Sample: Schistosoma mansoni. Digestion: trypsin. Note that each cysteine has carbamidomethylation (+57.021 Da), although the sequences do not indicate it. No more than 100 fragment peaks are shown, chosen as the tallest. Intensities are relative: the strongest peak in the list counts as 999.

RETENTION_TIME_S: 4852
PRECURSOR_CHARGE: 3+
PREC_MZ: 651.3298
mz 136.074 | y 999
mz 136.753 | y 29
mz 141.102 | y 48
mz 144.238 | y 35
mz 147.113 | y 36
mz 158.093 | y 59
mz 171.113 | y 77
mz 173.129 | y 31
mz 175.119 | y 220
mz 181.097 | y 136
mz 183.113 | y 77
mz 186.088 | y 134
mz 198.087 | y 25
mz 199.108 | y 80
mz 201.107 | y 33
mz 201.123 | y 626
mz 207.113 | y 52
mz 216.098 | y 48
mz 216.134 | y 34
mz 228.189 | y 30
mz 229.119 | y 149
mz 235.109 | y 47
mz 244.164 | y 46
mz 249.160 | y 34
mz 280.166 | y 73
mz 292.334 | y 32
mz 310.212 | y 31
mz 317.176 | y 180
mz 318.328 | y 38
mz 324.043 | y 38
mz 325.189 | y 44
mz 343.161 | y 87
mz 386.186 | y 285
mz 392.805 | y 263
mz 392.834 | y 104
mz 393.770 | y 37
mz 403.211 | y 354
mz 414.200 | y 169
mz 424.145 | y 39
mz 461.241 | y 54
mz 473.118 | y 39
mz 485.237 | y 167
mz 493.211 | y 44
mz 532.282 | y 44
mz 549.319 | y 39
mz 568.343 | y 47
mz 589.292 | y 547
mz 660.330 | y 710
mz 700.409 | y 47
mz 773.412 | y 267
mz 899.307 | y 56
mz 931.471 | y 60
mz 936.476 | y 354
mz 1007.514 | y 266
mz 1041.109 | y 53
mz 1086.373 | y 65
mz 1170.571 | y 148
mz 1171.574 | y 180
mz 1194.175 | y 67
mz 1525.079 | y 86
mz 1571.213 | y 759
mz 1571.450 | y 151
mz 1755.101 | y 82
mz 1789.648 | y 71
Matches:
1) DLNAAPTVYAYLAWPMR 99%
Monoisotopic mass: 1950.9662 Da; Bond coverage: 12 of 16; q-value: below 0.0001; Neutral mass: 1950.968 Da
Ions assigned: 136.074 (Imm-Y), 158.093 (y1-NH3), 171.113 (internal PT-CO), 175.119 (y1), 181.097 (internal PT-H2O), 186.088 (internal NA), 199.108 (internal PT), 201.123 (a2), 207.113 (internal YA-CO), 229.119 (b2), 235.109 (internal YA), 343.161 (b3), 386.186 (y3-NH3), 403.211 (y3), 414.200 (b4), 461.241 (internal PTVY), 485.237 (b5), 589.292 (y4), 660.330 (y5), 773.412 (y6), 936.476 (y7), 1007.514 (y8), 1170.571 (y9), 1171.574 (y9 iso1)